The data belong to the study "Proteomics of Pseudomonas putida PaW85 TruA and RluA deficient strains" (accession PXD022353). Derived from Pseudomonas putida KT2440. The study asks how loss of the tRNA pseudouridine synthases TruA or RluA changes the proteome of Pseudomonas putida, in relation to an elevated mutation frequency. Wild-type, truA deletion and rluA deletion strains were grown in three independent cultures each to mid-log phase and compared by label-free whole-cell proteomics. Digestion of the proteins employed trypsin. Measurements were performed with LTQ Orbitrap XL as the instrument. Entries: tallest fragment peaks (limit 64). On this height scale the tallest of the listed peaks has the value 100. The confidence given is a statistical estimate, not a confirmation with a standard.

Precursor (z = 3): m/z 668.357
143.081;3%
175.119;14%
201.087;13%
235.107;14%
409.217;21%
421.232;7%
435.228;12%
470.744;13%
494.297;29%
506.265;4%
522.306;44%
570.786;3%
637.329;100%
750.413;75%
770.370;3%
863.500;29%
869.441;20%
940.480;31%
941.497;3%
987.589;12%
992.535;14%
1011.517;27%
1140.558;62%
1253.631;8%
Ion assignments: y1 = 175.12; y3 = 409.22; y4 = 522.31; y5 = 637.33; y6 = 750.41; y7 = 863.50; y8 = 992.54; b2 = 143.08; b7 = 770.37; b8 = 869.44; b8 2+ = 435.23; b9 = 940.48; b9 2+ = 470.74; b10 = 1011.52; b10 2+ = 506.27; b11 = 1140.56; b11 2+ = 570.79; b12 = 1253.63; int(AE) = 201.09; int(YA) = 235.11
Call: AAEQVRDVAAELLDIYAR
P(correct): 99%
PTMs: none
Molecular formula: C87H143N25O29
Calculated mass: 2002.0484 Da
Share of listed intensity explained: 91%
Bonds covered: 11 of 17
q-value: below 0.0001
Protein: Transcription-repair-coupling factor (mfd, Q88KZ1)
Neutral mass: 2002.049 Da
Order not shown by the fragments: E3-D7, Y16-A17